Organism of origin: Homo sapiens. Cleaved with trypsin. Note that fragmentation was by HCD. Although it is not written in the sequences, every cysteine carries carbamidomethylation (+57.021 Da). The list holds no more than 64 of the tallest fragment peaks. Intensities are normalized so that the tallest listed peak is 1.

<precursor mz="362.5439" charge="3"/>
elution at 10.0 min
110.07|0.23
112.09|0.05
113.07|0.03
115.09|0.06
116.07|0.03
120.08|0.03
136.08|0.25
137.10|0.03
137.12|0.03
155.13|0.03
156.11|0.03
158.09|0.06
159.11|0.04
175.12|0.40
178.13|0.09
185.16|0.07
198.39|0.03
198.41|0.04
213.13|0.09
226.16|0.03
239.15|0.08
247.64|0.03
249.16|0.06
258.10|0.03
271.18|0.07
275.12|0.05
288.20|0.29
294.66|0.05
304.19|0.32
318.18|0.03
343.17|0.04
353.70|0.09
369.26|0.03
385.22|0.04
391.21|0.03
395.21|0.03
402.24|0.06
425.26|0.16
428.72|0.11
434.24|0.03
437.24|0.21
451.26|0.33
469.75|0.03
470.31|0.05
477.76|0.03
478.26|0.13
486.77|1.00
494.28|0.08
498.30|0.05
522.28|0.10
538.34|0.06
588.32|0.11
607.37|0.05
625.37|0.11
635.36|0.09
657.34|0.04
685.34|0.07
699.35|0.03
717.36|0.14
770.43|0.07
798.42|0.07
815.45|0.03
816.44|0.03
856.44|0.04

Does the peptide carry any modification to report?
No, there is none to report.

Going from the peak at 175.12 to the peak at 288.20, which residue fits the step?
The residue matching the gap of 113.08 is leucine or isoleucine (L/I), residue mass 113.08.

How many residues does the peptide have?
8 residues in total.

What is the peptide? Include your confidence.
IVREHYLR - firm, 99%

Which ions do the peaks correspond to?
486.77: y7++
175.12: y1
451.26: y3
288.20: y2
136.08: imm(Y)
110.07: imm(H)
437.24: y6++
717.36: y5
478.26: y7-NH3++
588.32: y4
428.72: y6-NH3++
522.28: internal VREH
635.36: b5
770.43: a6
185.16: a2
798.42: b6
271.18: y2-NH3
158.09: y1-NH3
112.09: imm(R-NH3)
498.30: b4
607.37: a5
470.31: a4
294.66: y4++
856.44: y6-NH3
385.22: internal VRE
699.35: y5-H2O
369.26: b3
434.24: y3-NH3
477.76: y7-H2O++
318.18: b5++

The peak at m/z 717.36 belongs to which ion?
m/z 717.36 = y5; the last 5 residues (EHYLR), charge 1+.

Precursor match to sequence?
The calculated value is m/z 362.5453, and the resulting error is -3.9 ppm.